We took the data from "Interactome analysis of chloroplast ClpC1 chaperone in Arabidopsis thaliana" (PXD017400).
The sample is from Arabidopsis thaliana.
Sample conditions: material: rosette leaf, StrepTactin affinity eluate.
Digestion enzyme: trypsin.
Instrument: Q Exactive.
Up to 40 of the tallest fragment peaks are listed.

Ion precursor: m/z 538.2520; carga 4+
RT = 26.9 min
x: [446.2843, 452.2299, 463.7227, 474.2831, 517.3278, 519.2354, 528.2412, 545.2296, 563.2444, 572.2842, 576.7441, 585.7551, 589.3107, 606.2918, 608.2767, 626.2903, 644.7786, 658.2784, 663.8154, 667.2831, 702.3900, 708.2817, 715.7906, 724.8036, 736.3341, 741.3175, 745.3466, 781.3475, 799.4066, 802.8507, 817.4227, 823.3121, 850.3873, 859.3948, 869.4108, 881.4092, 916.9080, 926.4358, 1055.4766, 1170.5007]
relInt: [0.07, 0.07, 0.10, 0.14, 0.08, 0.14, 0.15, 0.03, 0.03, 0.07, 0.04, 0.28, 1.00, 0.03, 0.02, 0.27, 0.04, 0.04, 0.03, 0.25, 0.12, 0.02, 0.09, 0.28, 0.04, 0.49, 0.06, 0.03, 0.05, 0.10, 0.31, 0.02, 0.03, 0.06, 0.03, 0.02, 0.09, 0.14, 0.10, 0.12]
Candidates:
1. RIGFDLDYDEK(cam)DSSYNR (confidence 85%)
2. other (confidence 15%)
Chemical formula: C92H136N26O34
Calculated monoisotopic mass: 2148.9712 Da
Error: +3.6 ppm
Peaks accounted for: 452.2299: y3, 463.7227: y7++, 474.2831: b4, 519.2354: y8-H2O++, 528.2412: y8++, 572.2842: b5-NH3, 576.7441: y9-H2O++, 585.7551: y9++, 589.3107: b5, 608.2767: y5-H2O, 626.2903: y5, 658.2784: y10-H2O++, 667.2831: y10++, 702.3900: b6, 715.7906: y11-H2O++, 724.8036: y11++, 741.3175: y6, 781.3475: y12++, 799.4066: b7-H2O, 817.4227: b7, 926.4358: y7, 1055.4766: y8, 1170.5007: y9